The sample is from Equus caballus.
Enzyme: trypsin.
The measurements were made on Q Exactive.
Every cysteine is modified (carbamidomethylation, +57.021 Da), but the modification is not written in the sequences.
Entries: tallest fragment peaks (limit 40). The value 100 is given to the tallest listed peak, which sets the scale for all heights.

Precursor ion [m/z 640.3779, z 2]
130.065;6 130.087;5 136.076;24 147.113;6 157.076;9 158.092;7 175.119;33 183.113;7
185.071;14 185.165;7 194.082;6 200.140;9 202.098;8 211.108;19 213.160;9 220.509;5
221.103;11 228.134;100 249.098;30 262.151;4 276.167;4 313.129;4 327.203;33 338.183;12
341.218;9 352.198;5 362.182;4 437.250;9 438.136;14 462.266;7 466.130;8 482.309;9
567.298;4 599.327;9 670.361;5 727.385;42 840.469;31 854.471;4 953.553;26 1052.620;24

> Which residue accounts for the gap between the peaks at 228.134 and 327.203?
gap=99.069; residue=valine (V); residue mass=99.068

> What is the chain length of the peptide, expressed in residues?
The peptide has 12 residues.

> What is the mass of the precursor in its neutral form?
Mass (neutral) 1278.741 Da, computed as (m/z − 1.00728) × 2.

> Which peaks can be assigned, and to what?
y1	175.119
y2	262.151
y4	462.266
y5	599.327
y6	670.361
y7	727.385
y8	840.469
y9	953.553
y10	1052.620
b2	228.134
b3	327.203
y1-NH3	158.092
b2-NH3	211.108
a2	200.140
int. VL-CO	185.165
int. VL	213.160
int. HSL	338.183
int. QVL	341.218

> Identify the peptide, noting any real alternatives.
VQVLLGAHSLSR, almost certain

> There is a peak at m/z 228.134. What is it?
Assignment for m/z 228.134: b2, i.e. the first 2 residues (VQ), charge 1+.

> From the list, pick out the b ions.
b2 and b3.

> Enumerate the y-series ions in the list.
y1, y2, y4, y5, y6, y7, y8, y9 and y10.

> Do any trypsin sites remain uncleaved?
None were missed.